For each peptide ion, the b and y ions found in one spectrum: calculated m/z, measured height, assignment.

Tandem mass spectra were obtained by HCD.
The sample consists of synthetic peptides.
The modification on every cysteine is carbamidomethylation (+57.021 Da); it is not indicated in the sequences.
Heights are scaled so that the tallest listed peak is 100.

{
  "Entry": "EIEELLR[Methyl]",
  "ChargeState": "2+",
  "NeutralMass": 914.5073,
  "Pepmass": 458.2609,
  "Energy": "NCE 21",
  "peak_list": [[189.1346, 40, "y1"], [243.1339, 22, "b2"], [302.2187, 65, "y2"], [337.1976, 22, "y5^2"], [372.1765, 6, "b3"], [393.7396, 4, "y6^2"], [415.3027, 64, "y3"], [501.2191, 2, "b4"], [544.3453, 71, "y4"], [614.3032, 1, "b5"], [673.3879, 100, "y5"], [786.4720, 2, "y6"]]
}

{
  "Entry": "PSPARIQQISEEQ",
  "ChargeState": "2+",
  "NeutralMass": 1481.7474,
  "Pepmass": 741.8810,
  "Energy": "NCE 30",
  "peak_list": [[147.0764, 100, "y1"], [185.0921, 39, "b2"], [276.1190, 35, "y2"], [353.1819, 4, "b4"], [405.1616, 5, "y3"], [439.7458, 25, "b8^2"], [492.1936, 25, "y4"], [496.2878, 16, "b9^2"], [509.2831, 11, "b5"], [539.8038, 17, "b10^2"], [604.3251, 21, "b11^2"], [605.2777, 9, "y5"], [622.3671, 11, "b6"], [649.8386, 22, "y11^2"], [668.8464, 47, "b12^2"], [750.4257, 37, "b7"], [878.4843, 36, "b8"], [991.5684, 63, "b9"], [1078.6003, 21, "b10"], [1207.6429, 40, "b11"], [1298.6699, 44, "y11"], [1336.6855, 34, "b12"], [1385.7019, 11, "y12"]]
}

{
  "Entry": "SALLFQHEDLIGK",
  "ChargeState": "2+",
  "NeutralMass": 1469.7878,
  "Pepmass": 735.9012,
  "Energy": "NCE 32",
  "peak_list": [[147.1128, 16, "y1"], [159.0764, 24, "b2"], [204.1343, 79, "y2"], [272.1605, 100, "b3"], [317.2183, 18, "y3"], [385.2445, 20, "b4"], [406.2191, 4, "y7^2"], [430.3024, 12, "y4"], [470.2484, 2, "y8^2"], [521.2536, 2, "b9^2"], [532.3130, 7, "b5"], [543.7825, 16, "y9^2"], [545.3293, 11, "y5"], [600.3246, 18, "y10^2"], [656.8666, 15, "y11^2"], [660.3715, 2, "b6"], [674.3719, 13, "y6"], [692.3852, 4, "y12^2"], [797.4304, 6, "b7"], [811.4308, 38, "y7"], [926.4730, 6, "b8"], [939.4894, 16, "y8"], [1041.5000, 26, "b9"], [1086.5579, 41, "y9"], [1154.5841, 25, "b10"], [1199.6418, 16, "y10"], [1267.6681, 11, "b11"], [1312.7260, 3, "y11"], [1324.6896, 3, "b12"]]
}

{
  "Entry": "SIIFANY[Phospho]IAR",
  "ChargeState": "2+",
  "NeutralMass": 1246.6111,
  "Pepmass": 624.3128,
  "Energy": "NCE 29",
  "peak_list": [[175.1190, 6, "y1"], [201.1234, 49, "b2"], [246.1561, 4, "y2"], [314.2074, 24, "b3"], [359.2401, 5, "y3"], [394.1786, 4, "y6^2"], [461.2758, 2, "b4"], [467.7128, 16, "y7^2"], [524.2548, 11, "y8^2"], [602.2698, 7, "y4"], [716.3127, 31, "y5"], [787.3499, 83, "y6"], [934.4183, 100, "y7"], [1047.5023, 37, "y8"]]
}

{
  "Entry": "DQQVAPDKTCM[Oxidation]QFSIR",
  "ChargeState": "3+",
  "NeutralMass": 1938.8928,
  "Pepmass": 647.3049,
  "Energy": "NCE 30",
  "peak_list": [[175.1190, 9, "y1"], [244.0928, 44, "b2"], [372.1514, 37, "b3"], [375.2350, 7, "y3"], [471.2198, 13, "b4"], [522.3035, 3, "y4"], [542.2569, 3, "b5"], [593.7890, 15, "y9^2"], [650.3621, 3, "y5"], [651.3025, 8, "y10^2"], [699.8289, 100, "y11^2"], [735.3474, 95, "y12^2"], [784.8816, 31, "y13^2"], [848.9109, 16, "y14^2"], [957.4281, 8, "y7"], [1058.4757, 9, "y8"], [1398.6504, 2, "y11"]]
}

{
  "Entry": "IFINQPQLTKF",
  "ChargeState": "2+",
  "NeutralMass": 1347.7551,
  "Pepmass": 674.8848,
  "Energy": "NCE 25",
  "peak_list": [[166.0863, 3, "y1"], [261.1598, 100, "b2"], [294.1812, 26, "y2"], [374.2438, 12, "b3"], [395.2289, 19, "y3"], [488.2867, 10, "b4"], [508.3130, 11, "y4"], [544.8086, 14, "y9^2"], [616.3453, 20, "b5"], [618.3428, 15, "y10^2"], [636.3715, 3, "y5"], [733.4243, 89, "y6"], [841.4567, 6, "b7"], [861.4828, 12, "y7"], [954.5407, 7, "b8"], [975.5258, 70, "y8"], [1055.5884, 7, "b9"], [1088.6099, 75, "y9"], [1235.6783, 14, "y10"]]
}

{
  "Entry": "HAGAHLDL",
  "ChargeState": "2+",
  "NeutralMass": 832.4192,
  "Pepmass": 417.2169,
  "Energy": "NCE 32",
  "peak_list": [[132.1019, 9, "y1"], [209.1033, 39, "b2"], [237.6140, 100, "b5^2"], [247.1288, 18, "y2"], [266.1248, 26, "b3"], [294.1561, 11, "b6^2"], [337.1619, 84, "b4"], [351.6695, 78, "b7^2"], [474.2208, 97, "b5"], [497.2718, 7, "y4"], [587.3049, 4, "b6"], [625.3304, 4, "y6"], [696.3675, 8, "y7"], [702.3318, 4, "b7"]]
}

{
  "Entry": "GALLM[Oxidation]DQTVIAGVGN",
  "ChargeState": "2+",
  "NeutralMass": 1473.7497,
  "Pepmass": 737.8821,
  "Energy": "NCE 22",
  "peak_list": [[133.0608, 35, "y1"], [190.0822, 99, "y2"], [242.1499, 24, "b3"], [289.1506, 21, "y3"], [346.1721, 62, "y4"], [355.2340, 8, "b4"], [417.2092, 100, "y5"], [502.2694, 16, "b5"], [530.2933, 77, "y6"], [617.2963, 7, "b6"], [629.3617, 14, "y7"], [730.4094, 9, "y8"], [745.3549, 9, "b7"], [846.4026, 11, "b8"], [945.4710, 63, "b9"], [973.4949, 5, "y10"], [1058.5551, 54, "b10"], [1120.5303, 3, "y11"], [1129.5922, 41, "b11"], [1186.6136, 70, "b12"], [1285.6820, 28, "b13"], [1342.7035, 10, "b14"]]
}

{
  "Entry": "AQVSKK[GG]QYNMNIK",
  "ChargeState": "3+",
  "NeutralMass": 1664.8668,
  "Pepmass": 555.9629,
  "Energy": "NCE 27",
  "peak_list": [[147.1128, 4, "y1"], [200.1030, 32, "b2"], [260.1969, 2, "y2"], [299.1714, 5, "b3"], [374.2398, 2, "y3"], [505.2803, 2, "y4"], [524.2827, 1, "b8^2"], [576.7952, 2, "y8^2"], [619.3232, 6, "y5"], [640.8427, 7, "y9^2"], [646.8244, 1, "b10^2"], [684.3586, 47, "y10^2"], [703.8459, 1, "b11^2"], [733.8928, 100, "y11^2"], [782.3865, 8, "y6"], [797.9221, 3, "y12^2"], [910.4451, 4, "y7"], [1152.5830, 2, "y8"]]
}

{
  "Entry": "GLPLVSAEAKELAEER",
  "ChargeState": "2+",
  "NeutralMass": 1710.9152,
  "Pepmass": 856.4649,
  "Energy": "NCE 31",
  "peak_list": [[175.1190, 4, "y1"], [268.1656, 13, "b3"], [304.1616, 8, "y2"], [381.2496, 10, "b4"], [480.3181, 7, "b5"], [504.2412, 3, "y4"], [573.2935, 2, "y10^2"], [616.8095, 9, "y11^2"], [617.3253, 9, "y5"], [666.3437, 16, "y12^2"], [722.8857, 4, "y13^2"], [746.3679, 9, "y6"], [767.4298, 2, "b8"], [771.4121, 100, "y14^2"], [874.4629, 9, "y7"], [945.5000, 15, "y8"], [1074.5426, 16, "y9"], [1145.5797, 15, "y10"], [1232.6117, 50, "y11"], [1331.6802, 15, "y12"], [1444.7642, 4, "y13"], [1541.8170, 2, "y14"]]
}